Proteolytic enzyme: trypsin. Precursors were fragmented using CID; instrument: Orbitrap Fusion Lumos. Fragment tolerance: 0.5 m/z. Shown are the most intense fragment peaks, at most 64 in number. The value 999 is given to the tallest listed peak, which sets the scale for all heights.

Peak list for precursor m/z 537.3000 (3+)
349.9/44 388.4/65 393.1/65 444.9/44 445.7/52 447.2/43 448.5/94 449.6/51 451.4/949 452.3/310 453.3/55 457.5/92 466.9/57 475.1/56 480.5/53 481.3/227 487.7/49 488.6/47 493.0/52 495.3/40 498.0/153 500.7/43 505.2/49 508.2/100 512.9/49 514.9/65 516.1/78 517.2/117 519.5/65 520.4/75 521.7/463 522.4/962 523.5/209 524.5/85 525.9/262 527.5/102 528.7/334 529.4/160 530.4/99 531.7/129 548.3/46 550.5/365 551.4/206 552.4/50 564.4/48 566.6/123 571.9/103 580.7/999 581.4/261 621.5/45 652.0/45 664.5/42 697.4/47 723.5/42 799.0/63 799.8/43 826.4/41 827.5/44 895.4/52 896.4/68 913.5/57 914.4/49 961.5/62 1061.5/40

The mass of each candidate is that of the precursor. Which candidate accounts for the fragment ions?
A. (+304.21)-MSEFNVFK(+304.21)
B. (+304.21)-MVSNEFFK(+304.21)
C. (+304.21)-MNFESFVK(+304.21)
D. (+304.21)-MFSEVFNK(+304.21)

Selected: C, (+304.21)-MNFESFVK(+304.21). Matched b and y fragment ions: 6 for A, 1 for B, 8 for C and 2 for D.

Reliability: 95%
Fragment ions: 448.5: b5-H2O++ or y5-H2O++, 451.4: y1+, 452.3: y1+ M+1, 457.5: y5++ or b5++, 521.7: b6-H2O++ or y6-H2O++, 522.4: a2+, 531.7: precursor-H2O+++, 550.5: y2+, 580.7: b7++, 826.4: b4+